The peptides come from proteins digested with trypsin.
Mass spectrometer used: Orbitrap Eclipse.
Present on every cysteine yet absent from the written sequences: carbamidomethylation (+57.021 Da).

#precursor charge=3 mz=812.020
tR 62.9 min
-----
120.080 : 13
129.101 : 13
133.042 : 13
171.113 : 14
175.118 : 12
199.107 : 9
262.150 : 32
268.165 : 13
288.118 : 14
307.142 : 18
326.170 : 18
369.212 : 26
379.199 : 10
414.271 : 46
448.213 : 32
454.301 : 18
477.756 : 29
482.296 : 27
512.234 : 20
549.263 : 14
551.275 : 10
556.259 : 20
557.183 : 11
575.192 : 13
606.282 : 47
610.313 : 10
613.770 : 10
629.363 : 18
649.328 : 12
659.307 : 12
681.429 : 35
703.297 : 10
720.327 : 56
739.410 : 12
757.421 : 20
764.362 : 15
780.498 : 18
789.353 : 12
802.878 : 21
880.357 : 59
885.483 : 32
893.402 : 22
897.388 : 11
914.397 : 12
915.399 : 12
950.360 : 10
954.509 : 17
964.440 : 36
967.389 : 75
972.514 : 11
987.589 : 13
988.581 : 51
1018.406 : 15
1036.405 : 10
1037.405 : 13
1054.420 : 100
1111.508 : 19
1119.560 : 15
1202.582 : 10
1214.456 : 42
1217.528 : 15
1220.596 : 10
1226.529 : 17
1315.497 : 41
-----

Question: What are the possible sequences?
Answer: TPLGIFQQSM[Oxidation]TCSSCNGTGESR
How sure: 0.99

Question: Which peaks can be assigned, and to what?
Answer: imm F at 120.080; imm C(cam) at 133.042; a2 at 171.113; y1 at 175.118; b2 at 199.107; y2 at 262.150; internal-PLG at 268.165; internal-TGE at 288.118; b4 at 369.212; y4 at 448.213; a5 at 454.301; b5 at 482.296; y5 at 549.263; y6 at 606.282; b6 at 629.363; y7-NH3 at 703.297; y7 at 720.327; b7-H2O at 739.410; b7 at 757.421; y8 at 880.357; b8 at 885.483; y9-NH3 at 950.360; b9-H2O at 954.509; y9 at 967.389; b9 at 972.514; y10-H2O at 1036.405; y10 at 1054.420; b11-H2O at 1202.582; y11 at 1214.456; parent²⁺ at 1217.528; b11 at 1220.596; y12 at 1315.497

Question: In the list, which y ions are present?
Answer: y1, y2, y4, y5, y6, y7, y8, y9, y10, y11 and y12.

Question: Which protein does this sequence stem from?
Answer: Chaperone protein dnaJ A6 (KIW84_052724, A0A9D4WQT0, Pisum sativum), residues 343 to 364.

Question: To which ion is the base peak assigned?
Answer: For m/z 1054.420, the assignment is y10: the last 10 residues (SSCNGTGESR), charge 1+.

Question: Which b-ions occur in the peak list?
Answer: b2, b4, b5, b6, b7, b8, b9 and b11.